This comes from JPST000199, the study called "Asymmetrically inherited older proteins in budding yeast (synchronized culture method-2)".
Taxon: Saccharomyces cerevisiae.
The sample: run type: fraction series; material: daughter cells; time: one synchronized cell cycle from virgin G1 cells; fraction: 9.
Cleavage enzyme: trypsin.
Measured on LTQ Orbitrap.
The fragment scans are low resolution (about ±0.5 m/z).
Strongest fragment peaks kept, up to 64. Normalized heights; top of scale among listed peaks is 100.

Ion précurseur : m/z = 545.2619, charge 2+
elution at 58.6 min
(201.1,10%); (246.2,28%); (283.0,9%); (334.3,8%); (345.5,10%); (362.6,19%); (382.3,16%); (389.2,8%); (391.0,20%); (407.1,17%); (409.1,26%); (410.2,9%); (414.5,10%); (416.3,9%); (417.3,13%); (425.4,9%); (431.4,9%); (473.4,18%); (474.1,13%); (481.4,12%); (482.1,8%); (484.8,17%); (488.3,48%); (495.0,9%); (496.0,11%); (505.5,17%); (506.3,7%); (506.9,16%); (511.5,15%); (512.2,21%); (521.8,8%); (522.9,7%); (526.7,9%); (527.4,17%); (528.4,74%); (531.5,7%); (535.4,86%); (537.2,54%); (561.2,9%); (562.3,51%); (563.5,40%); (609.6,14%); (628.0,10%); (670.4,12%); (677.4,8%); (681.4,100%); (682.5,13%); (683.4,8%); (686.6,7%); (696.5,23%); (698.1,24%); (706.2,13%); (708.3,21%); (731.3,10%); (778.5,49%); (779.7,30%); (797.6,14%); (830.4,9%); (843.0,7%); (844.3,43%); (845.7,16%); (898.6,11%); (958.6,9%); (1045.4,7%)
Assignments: 681.4 is y6, 537.2 is prec-NH3^2+, 562.3 is b5-NH3, 844.3 is y7, 246.2 is b2, 409.1 is b3, 391.0 is b3-H2O, 682.5 is y6 iso1, 561.2 is b5-H2O, 410.2 is b3 iso1, 958.6 is y8, 677.4 is b6-NH3
Best candidate: MNYLGDWGK[Label:13C(6)] (0.98)
Molecular formula: C43[13C]6H70N12O14S | Protein: Arginine--tRNA ligase, cytoplasmic (YDR341C, Q05506) | Organism: Saccharomyces cerevisiae | Measured neutral mass: 1088.509 Da